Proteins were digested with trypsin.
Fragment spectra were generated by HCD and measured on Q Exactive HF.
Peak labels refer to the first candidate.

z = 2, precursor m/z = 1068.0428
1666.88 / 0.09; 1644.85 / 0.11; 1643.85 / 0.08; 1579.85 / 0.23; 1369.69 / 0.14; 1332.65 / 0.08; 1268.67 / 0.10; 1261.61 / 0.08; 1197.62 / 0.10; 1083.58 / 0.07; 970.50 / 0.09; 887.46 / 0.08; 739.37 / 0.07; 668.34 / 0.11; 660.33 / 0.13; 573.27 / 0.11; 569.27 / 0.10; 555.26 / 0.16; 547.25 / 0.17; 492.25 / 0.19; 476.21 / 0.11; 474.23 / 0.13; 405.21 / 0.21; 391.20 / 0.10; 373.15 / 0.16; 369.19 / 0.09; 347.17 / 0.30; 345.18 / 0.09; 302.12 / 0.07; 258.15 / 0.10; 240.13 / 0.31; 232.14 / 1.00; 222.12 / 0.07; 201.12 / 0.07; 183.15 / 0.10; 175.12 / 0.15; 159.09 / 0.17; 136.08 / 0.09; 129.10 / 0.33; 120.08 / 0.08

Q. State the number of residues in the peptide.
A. Peptide length = 19 residues.

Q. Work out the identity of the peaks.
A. 175.12 is y1 +R, 232.14 is y2 +G, 347.17 is y3 +N(deam), 476.21 is y4 +E, 547.25 is y5 +A, 660.33 is y6 +L, 887.46 is y8 +NL, 1261.61 is y11 +NLM(ox), 1332.65 is y12 +A, 1643.85 is y15 +PLT, 258.15 is b2 +EK, 405.21 is b3 +F, 492.25 is b4 +S, 1197.62 is y11-64, 1579.85 is y15-64, 1666.88 is y16-64, 240.13 is b2-18, 474.23 is b4-18, 970.50 is b9-18, 1083.58 is b10-18, 120.08 is imm F, 1644.85 is y15 isotope

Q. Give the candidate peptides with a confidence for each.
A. EKFSPLTANLM(ox)NLLAEN(deam)GR (99%)